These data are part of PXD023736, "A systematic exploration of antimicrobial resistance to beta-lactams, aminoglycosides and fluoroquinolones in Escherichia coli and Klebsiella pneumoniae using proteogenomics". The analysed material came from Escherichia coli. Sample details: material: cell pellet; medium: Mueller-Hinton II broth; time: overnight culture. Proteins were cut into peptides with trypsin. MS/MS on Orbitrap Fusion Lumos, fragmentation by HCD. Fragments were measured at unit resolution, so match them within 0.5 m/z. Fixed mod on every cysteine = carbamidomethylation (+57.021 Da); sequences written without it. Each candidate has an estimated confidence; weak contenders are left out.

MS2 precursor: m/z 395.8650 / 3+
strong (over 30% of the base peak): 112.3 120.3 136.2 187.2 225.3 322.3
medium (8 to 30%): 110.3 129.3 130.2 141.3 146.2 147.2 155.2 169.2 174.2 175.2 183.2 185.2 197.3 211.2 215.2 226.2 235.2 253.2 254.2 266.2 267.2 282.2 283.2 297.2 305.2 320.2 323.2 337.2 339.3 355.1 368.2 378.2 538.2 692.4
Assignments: -
Best candidate: unknown
Neutral mass: 1184.573 Da